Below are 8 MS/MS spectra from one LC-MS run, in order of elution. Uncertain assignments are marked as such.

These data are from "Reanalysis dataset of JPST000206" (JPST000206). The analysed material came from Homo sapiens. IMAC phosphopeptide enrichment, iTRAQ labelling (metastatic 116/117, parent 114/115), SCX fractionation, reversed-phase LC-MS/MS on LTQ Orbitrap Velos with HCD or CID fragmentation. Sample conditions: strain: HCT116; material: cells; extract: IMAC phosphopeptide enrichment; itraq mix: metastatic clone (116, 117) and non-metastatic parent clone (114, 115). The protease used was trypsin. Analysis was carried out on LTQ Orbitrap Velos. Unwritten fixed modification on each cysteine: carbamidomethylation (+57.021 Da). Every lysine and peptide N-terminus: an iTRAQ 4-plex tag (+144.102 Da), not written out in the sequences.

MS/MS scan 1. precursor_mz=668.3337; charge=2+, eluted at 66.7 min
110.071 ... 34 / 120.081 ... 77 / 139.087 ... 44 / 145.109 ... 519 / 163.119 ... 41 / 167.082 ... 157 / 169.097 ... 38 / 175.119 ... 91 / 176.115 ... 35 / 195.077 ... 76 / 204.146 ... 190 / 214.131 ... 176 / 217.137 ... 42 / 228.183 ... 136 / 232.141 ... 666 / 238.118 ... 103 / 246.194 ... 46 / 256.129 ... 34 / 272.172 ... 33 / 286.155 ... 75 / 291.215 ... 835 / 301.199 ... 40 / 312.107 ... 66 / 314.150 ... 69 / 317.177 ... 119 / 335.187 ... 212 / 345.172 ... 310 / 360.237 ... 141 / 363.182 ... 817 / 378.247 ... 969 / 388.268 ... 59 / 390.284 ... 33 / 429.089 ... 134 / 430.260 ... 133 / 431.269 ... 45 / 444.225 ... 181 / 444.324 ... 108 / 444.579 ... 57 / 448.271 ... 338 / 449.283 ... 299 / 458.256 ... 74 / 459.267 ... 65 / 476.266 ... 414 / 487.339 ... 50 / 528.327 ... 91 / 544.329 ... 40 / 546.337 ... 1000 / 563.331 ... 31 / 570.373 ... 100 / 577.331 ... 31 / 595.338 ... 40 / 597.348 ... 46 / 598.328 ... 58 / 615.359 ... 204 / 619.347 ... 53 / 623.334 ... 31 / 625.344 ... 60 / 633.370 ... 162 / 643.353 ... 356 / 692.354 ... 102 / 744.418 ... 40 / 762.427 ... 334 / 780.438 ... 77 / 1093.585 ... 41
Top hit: SMIFS[+79.9663]PASK
Assignment confidence: 99%
Competing matches: none close
Annotation:
- 120.081: imm F
- 145.109: intact tag
- 169.097: internal PA
- 204.146: a1+
- 232.141: b1+
- 238.118: internal PAS-H2O
- 256.129: internal PAS
- 291.215: y1+
- 335.187: a2+
- 345.172: b2-H2O+
- 360.237: y2-H2O+
- 363.182: b2+
- 378.247: y2+
- 431.269: y3-H2O+
- 448.271: a3+
- 449.283: y3+
- 458.256: b3-H2O+
- 476.266: b3+
- 528.327: y4-H2O+
- 546.337: y4+
- 595.338: a4+
- 615.359: y5-H3PO4+
- 619.347: prec-H3PO4++
- 623.334: b4+
- 692.354: b5-H3PO4+
- 762.427: y6-H3PO4+

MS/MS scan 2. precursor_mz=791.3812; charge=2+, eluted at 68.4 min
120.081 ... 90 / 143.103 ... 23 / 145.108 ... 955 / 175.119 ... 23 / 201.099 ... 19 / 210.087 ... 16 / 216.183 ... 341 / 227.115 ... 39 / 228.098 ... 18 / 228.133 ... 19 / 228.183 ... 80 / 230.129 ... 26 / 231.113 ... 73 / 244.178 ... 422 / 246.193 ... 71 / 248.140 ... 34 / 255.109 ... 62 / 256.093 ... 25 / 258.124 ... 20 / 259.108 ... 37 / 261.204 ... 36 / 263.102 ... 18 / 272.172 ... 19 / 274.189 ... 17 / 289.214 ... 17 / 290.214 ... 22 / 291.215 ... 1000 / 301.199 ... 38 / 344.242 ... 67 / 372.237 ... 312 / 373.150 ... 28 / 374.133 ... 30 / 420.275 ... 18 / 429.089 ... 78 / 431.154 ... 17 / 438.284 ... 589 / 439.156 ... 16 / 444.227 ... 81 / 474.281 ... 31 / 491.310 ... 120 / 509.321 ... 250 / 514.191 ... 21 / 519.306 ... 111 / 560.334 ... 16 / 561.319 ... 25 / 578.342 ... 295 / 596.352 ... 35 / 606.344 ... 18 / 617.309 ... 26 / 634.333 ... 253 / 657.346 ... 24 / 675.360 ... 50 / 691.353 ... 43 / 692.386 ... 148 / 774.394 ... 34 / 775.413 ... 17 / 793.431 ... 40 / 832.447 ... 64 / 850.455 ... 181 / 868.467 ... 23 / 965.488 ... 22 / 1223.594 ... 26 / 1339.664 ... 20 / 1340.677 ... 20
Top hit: VQFDGTNS[+79.9663]AFK
Assignment confidence: 80%
Competing matches: VQFDGT[+79.9663]NSAFK (15%)
The peaks do not settle the modification site.
Annotation (top candidate):
- 120.081: imm F
- 145.108: intact tag
- 216.183: a1+
- 244.178: b1+
- 263.102: internal FD
- 274.189: y1-NH3+
- 291.215: y1+
- 344.242: a2+
- 372.237: b2+
- 420.275: y2-H2O+
- 438.284: y2+
- 491.310: a3+
- 509.321: y3+
- 519.306: b3+
- 578.342: y4-H3PO4+
- 606.344: a4+
- 617.309: b4-NH3+
- 634.333: b4+
- 691.353: b5+
- 692.386: y5-H3PO4+
- 774.394: b6-H2O+
- 793.431: y6-H3PO4+
- 850.455: y7-H3PO4+
- 965.488: y8-H3PO4+

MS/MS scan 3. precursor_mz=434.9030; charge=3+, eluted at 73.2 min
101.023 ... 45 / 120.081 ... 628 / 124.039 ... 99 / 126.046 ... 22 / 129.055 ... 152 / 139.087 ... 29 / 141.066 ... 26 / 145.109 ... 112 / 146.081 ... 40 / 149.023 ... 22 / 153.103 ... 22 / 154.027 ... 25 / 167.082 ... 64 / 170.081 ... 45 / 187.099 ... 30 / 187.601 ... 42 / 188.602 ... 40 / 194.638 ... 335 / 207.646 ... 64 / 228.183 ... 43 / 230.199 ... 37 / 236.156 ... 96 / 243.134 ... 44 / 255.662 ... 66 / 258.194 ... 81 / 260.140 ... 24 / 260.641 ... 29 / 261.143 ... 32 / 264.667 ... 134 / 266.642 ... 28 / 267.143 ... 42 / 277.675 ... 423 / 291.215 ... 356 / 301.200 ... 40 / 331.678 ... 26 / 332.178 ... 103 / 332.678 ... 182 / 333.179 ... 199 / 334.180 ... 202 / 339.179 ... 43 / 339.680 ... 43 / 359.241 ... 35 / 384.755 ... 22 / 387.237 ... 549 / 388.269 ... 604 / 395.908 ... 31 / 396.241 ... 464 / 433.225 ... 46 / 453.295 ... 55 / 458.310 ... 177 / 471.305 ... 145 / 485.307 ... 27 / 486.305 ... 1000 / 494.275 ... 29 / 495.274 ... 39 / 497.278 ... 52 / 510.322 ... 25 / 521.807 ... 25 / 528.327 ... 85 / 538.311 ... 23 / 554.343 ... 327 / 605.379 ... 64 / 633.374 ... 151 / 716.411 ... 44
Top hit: LEVFTT[+79.9663]PK
Assignment confidence: 98%
Competing matches: none close
Annotation:
- 120.081: imm F
- 145.109: intact tag
- 194.638: y2++
- 230.199: a1+
- 236.156: y3-H3PO4++
- 258.194: b1+
- 291.215: y1+
- 359.241: a2+
- 387.237: b2+
- 388.269: y2+
- 458.310: a3+
- 471.305: y3-H3PO4+
- 486.305: b3+
- 605.379: a4+
- 633.374: b4+
- 716.411: b5-H2O+

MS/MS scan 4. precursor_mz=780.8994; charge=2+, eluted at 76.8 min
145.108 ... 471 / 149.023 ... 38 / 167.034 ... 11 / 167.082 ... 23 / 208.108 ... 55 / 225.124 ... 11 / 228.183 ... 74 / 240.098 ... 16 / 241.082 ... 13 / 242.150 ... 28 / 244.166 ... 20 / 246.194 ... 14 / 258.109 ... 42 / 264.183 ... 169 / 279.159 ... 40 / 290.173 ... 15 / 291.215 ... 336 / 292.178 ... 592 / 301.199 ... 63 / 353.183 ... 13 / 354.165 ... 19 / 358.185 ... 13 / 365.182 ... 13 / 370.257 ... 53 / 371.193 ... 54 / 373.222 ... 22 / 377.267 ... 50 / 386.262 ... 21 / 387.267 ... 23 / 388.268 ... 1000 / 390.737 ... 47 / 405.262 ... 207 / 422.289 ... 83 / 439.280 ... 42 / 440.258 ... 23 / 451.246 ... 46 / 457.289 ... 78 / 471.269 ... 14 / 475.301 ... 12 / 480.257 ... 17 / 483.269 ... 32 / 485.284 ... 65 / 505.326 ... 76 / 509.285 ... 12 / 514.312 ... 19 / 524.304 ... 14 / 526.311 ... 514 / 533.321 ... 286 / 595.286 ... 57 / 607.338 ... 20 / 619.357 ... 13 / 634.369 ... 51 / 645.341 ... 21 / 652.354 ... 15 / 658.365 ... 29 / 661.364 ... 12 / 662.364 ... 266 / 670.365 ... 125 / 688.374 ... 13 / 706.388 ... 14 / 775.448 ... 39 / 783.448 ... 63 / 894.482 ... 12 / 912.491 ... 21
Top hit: FIQELS[+79.9663]GSSPK
Assignment confidence: 90%
Competing matches: none close
Annotation:
- 145.108: intact tag
- 240.098: internal QE-H2O
- 242.150: internal IQ
- 258.109: internal QE
- 264.183: a1+
- 291.215: y1+
- 292.178: b1+
- 353.183: internal IQE-H2O
- 370.257: y2-H2O+
- 371.193: internal IQE
- 377.267: a2+
- 388.268: y2+
- 405.262: b2+
- 457.289: y3-H2O+
- 475.301: y3+
- 505.326: a3+
- 533.321: b3+
- 619.357: y5+
- 634.369: a4+
- 645.341: b4-NH3+
- 662.364: b4+
- 688.374: y6-H3PO4+
- 775.448: b5+

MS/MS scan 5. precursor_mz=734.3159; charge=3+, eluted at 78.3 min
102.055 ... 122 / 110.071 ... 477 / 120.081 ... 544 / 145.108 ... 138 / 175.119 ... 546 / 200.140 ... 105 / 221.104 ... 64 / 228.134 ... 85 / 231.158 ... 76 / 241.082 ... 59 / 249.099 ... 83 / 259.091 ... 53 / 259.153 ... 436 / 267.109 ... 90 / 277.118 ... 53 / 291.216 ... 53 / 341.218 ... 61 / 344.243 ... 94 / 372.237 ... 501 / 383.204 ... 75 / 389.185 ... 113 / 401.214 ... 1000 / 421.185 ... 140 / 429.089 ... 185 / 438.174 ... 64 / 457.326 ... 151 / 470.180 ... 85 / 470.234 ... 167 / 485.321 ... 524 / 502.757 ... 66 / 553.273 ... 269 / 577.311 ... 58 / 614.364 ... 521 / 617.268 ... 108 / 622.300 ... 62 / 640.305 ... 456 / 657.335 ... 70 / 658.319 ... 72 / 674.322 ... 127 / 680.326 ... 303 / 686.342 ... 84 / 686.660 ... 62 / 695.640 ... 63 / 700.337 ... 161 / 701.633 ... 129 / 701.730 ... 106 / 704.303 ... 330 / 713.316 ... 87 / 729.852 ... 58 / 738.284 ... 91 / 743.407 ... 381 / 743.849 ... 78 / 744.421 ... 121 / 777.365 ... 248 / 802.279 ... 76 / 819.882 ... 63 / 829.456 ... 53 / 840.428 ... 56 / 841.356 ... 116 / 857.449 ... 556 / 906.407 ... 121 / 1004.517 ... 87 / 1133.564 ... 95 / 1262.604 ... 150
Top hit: NLLEENFEEHSM[+15.9949]S[+79.9663]PER
Assignment confidence: 99%
Competing matches: none close
Annotation:
- 102.055: imm E
- 110.071: imm H
- 120.081: imm F
- 145.108: intact tag
- 175.119: y1+
- 231.158: a1+
- 241.082: internal EE-H2O
- 249.099: internal EH-H2O
- 259.091: internal EE
- 259.153: b1+
- 267.109: internal EH
- 277.118: internal FE
- 344.243: a2+
- 372.237: b2+
- 383.204: y3-H2O+
- 401.214: y3+
- 421.185: y7-H3PO4++
- 457.326: a3+
- 470.234: y4-H3PO4+
- 485.321: b3+
- 614.364: b4+
- 617.268: y5-H3PO4+
- 700.337: b10++
- 704.303: y6-H3PO4+
- 738.284: y6-CH4SO+
- 743.407: b5+
- 743.849: b11++
- 744.421: b5+ M+1
- 802.279: y6+
- 829.456: a6+
- 840.428: b6-NH3+
- 841.356: y7-H3PO4+
- 857.449: b6+
- 1004.517: b7+
- 1133.564: b8+
- 1262.604: b9+

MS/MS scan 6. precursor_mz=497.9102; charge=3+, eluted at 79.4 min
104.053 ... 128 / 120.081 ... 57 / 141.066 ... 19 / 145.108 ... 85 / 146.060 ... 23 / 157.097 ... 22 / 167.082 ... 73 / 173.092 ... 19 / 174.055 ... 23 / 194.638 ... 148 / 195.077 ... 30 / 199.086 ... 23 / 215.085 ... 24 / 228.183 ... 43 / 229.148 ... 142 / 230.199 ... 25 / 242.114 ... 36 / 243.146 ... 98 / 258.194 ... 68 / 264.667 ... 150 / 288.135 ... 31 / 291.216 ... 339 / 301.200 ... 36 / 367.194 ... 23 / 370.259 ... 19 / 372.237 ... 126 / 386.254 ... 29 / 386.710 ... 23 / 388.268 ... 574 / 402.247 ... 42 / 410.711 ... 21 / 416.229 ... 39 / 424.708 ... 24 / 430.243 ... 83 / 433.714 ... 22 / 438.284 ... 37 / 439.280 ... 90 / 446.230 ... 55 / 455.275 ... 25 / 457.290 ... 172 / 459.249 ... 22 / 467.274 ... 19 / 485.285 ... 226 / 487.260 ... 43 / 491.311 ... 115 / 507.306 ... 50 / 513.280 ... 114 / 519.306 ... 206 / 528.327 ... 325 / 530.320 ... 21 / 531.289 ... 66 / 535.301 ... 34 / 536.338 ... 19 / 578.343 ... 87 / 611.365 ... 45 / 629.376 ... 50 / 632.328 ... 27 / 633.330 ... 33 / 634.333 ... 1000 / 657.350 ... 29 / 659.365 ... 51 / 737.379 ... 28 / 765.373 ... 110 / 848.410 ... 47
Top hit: LNFDMTAS[+79.9663]PK
Assignment confidence: 99%
Competing matches: none close
Annotation:
- 104.053: imm M
- 120.081: imm F
- 145.108: intact tag
- 173.092: internal TA
- 194.638: y2++
- 229.148: y3-H3PO4++
- 230.199: a1+
- 258.194: b1+
- 264.667: y4-H3PO4++
- 291.216: y1+
- 370.259: y2-H2O+
- 372.237: b2+
- 388.268: y2+
- 457.290: y3-H3PO4+
- 491.311: a3+
- 519.306: b3+
- 528.327: y4-H3PO4+
- 629.376: y5-H3PO4+
- 634.333: b4+
- 737.379: a5+
- 765.373: b5+
- 848.410: b6-H2O+

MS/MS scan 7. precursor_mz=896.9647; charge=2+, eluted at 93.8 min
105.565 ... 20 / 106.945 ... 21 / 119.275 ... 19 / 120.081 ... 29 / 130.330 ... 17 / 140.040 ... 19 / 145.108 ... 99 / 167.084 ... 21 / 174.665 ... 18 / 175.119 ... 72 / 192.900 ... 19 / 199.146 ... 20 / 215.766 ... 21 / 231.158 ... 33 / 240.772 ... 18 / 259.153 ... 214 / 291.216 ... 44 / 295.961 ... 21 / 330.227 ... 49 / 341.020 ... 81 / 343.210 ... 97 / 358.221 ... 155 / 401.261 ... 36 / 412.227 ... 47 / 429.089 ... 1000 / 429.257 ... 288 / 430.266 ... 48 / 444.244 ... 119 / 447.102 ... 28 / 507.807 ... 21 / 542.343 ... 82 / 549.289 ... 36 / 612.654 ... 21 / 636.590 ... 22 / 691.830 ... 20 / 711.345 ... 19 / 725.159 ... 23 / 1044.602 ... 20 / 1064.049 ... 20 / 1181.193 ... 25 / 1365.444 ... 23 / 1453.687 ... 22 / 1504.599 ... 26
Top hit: NVALLSQLYHS[+79.9663]PAR
Assignment confidence: 98%
Competing matches: none close
Annotation:
- 145.108: intact tag
- 175.119: y1+
- 231.158: a1+
- 259.153: b1+
- 330.227: a2+
- 343.210: y3+
- 358.221: b2+
- 401.261: a3+
- 412.227: b3-NH3+
- 429.257: b3+
- 430.266: b3+ M+1
- 542.343: b4+
- 549.289: y5-H3PO4+

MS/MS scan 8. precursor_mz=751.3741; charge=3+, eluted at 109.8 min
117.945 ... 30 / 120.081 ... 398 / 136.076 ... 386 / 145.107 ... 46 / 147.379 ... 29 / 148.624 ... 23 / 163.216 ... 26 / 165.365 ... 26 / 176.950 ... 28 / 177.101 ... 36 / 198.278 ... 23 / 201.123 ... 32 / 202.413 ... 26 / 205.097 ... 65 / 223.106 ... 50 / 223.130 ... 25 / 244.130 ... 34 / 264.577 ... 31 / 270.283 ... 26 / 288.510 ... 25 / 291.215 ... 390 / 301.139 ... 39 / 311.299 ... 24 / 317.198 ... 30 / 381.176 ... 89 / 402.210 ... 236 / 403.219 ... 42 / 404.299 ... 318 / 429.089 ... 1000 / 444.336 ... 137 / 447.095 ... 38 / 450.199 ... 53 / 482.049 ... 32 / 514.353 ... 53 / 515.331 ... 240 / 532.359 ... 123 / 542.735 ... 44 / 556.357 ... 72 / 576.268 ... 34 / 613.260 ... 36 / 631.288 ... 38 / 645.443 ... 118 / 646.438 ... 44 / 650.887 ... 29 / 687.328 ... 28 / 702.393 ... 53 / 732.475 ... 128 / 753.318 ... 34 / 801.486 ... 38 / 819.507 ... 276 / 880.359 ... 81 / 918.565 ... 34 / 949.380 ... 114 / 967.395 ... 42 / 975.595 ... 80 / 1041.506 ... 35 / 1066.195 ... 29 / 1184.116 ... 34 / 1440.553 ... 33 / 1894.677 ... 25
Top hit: SST[+79.9663]PPGESYFGVSSLQLK
Assignment confidence: 80%
Competing matches: SS[+79.9663]TPPGESYFGVSSLQLK (15%)
The peaks do not settle the modification site.
Annotation (top candidate):
- 120.081: imm F
- 136.076: imm Y
- 145.107: intact tag
- 177.101: internal FG-CO
- 201.123: internal SL
- 205.097: internal FG
- 244.130: internal GVS
- 291.215: y1+
- 381.176: internal PPGE
- 402.210: b3-H3PO4+
- 403.219: b3-H3PO4+ M+1
- 404.299: y2+
- 514.353: y3-H2O+
- 515.331: y3-NH3+
- 532.359: y3+
- 645.443: y4+
- 646.438: y4+ M+1
- 732.475: y5+
- 819.507: y6+
- 880.359: b7+
- 949.380: b8-H2O+
- 967.395: b8+
- 975.595: y8+